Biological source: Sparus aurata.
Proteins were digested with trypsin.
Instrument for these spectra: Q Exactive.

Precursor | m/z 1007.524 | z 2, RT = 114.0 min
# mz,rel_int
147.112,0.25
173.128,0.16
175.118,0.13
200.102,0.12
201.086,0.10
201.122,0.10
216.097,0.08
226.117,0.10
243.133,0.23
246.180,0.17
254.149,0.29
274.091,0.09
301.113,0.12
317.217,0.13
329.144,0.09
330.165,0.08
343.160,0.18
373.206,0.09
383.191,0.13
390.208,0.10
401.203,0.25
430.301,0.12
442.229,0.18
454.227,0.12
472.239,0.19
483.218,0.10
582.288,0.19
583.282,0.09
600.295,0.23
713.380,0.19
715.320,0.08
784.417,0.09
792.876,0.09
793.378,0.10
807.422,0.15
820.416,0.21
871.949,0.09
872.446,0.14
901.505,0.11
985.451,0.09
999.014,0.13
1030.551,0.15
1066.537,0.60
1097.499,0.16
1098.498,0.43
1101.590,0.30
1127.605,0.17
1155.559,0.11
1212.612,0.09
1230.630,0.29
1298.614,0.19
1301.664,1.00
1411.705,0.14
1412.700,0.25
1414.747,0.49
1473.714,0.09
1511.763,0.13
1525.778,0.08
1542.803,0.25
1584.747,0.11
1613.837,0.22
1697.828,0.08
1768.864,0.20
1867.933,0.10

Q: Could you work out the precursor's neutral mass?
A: 2013.033 Da, the result of (m/z minus 1.00728) times 2.

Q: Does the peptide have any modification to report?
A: Modifications to report: none.

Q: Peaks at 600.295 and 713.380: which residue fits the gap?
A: With a residue mass of 113.084, leucine or isoleucine (L/I) matches the gap of 113.085.

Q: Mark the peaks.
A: y1 at 147.112, y2 at 246.180, y3 at 317.217, y4 at 430.301, y8 at 901.505, y9 at 1030.551, y10 at 1101.590, y11 at 1230.630, y12 at 1301.664, y13 at 1414.747, y14 at 1542.803, y15 at 1613.837, y15^2+ at 807.422, y16^2+ at 871.949, b4 at 401.203, b5 at 472.239, b6 at 600.295, b7 at 713.380, b8 at 784.417, b15 at 1584.747, b15^2+ at 792.876, b16 at 1697.828, b17 at 1768.864, b18 at 1867.933, y11-18 at 1212.612, y14-17 at 1525.778, b3-18 at 254.149, b4-18 at 383.191, b5-18 at 454.227, b6-18 at 582.288, a4 at 373.206, parent-17^2+ at 999.014, int SL-28 at 173.128, int AQ at 200.102, int EA at 201.086, int SL at 201.122, int LE at 243.133, int EAQ at 329.144, int SLE at 330.165, int LEAQ at 442.229, b15^2+ isotope at 793.378, y16^2+ isotope at 872.446

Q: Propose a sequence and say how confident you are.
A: ASLEAQIAEAEERGELAVK - 99%

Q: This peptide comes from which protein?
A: Keratin 4 (LOC115583917, A0A671XAX9), residues 350 to 368 (shared; other genes: 1).

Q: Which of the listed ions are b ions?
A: b4, b5, b6, b7, b8, b15, b16, b17 and b18.

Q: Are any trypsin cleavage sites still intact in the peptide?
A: Yes; the enzyme missed 1, after R13.